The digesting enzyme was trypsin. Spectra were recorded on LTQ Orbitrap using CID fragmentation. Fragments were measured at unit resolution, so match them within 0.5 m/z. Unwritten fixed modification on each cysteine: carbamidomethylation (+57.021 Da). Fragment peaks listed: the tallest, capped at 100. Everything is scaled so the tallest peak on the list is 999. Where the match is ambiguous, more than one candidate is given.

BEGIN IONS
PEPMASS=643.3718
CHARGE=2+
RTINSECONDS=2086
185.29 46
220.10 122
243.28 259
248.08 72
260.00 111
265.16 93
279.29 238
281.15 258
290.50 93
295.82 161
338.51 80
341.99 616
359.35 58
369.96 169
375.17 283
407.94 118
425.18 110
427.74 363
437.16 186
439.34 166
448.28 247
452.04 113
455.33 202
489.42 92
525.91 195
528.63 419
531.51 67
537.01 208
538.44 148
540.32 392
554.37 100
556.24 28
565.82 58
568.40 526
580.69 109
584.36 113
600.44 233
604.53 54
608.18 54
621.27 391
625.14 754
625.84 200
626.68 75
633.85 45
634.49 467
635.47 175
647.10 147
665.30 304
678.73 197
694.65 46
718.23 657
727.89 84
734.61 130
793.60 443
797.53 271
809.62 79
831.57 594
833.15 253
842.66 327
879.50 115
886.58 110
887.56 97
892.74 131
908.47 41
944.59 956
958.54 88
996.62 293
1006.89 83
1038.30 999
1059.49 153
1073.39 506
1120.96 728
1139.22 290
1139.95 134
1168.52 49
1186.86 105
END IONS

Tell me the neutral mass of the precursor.
First m/z − 1.00728, then × 2: 1284.729 Da.

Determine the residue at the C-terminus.
Lysine (K).

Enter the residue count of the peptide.
Residues: 11.

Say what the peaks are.
248.08 = y2 | 341.99 = b3 | 437.16 = b4-H2O | 455.33 = b4 | 568.40 = b5 | 634.49 = prec-H2O++ | 718.23 = y6 | 831.57 = y7 | 908.47 = b8-NH3 | 944.59 = y8 | 1038.30 = b9 | 1073.39 = y9 | 1168.52 = y10-H2O

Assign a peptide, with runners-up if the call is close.
VIELLNDQITK (99%)

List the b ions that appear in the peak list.
b3, b4, b5 and b9.

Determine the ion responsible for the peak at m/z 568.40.
The ion b5 accounts for m/z 568.40: the first 5 residues (VIELL), charge 1+.

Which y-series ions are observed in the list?
y2, y6, y7, y8 and y9.

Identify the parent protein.
Ferritin (ftn, A0A136WFG9, Anaerotignum neopropionicum), residues 6 to 16.